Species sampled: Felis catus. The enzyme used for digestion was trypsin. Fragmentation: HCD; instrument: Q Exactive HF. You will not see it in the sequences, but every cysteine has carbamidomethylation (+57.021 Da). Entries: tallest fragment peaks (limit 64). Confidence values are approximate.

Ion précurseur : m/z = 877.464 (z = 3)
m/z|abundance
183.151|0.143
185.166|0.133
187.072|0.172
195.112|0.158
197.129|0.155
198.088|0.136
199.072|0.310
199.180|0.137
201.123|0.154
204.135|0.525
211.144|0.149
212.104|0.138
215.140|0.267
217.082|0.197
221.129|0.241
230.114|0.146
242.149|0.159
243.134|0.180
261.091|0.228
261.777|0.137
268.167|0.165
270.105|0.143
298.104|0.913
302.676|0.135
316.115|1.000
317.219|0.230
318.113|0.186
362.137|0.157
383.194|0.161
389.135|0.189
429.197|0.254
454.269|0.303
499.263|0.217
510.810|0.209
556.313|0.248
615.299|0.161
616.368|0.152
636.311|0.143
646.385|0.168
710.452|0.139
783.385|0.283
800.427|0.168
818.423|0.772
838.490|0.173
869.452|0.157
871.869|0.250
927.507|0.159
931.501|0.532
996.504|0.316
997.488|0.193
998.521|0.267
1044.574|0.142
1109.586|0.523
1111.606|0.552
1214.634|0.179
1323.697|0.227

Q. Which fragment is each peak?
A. 204.135 -> y2 +GK; 317.219 -> y3 +L; 646.385 -> y6 +DTL; 818.423 -> y8 +GD; 931.501 -> y9 +L; 1044.574 -> y10 +I; 996.504 -> y19++; 211.144 -> b2 +LP; 710.452 -> b7; 838.490 -> b8 +Q; 998.521 -> b9 +C; 1111.606 -> b10 +L; 800.427 -> y8-H2O; 183.151 -> a2; 318.113 -> int. MEG

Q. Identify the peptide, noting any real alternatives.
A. LPLTTLAQCLMEGSAILGDDTLLGK
Assignment confidence: 99%

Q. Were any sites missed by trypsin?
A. There are none.

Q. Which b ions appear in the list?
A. b2, b7, b8, b9 and b10.